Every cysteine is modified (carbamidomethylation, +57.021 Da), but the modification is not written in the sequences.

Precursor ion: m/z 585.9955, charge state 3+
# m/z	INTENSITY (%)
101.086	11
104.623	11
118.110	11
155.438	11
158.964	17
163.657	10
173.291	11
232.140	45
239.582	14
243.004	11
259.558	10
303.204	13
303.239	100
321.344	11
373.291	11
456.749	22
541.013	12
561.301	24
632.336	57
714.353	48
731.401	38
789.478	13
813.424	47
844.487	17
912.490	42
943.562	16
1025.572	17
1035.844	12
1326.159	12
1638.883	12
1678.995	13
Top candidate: RSGDIGQVVIVAITDGR
ID confidence: 0.90
Mods: none; Chemical formula: C74H130N24O25; Theoretical neutral mass: 1754.9639 Da; Intensity explained: 53%; Bond coverage: 7 of 16; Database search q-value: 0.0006; Source protein: Magnesium-chelatase subunit ChlD (chlD, P72772); Taxon: Synechocystis sp.; Measured neutral mass: 1754.965 Da; Order not fixed by the main ion series: R1-Q7, I13-D15, G16-R17
Fragment ions:
232.140 → y2
456.749 → b9^2+
561.301 → y5
632.336 → y6
714.353 → b7
731.401 → y7
813.424 → b8
844.487 → y8
912.490 → b9
943.562 → y9
1025.572 → b10

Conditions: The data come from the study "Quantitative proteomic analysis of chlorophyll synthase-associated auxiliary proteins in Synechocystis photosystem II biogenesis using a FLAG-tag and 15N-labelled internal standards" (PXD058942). Sample from Synechocystis sp. PCC 6803. Recorded for this sample: strain: FLAG-ChlG/ΔchlG/ΔhliC; genotype: FLAG-tagged ChlG, chlG deletion, hliC knockout; material: thylakoid membranes; treatment: high light (300 µmol photons m-2 s-1); time: 2 h high light; medium: BG11; extract: anti-FLAG pulldown of FLAG-ChlG complexes. Protease: trypsin. The peptides were measured on Q Exactive HF.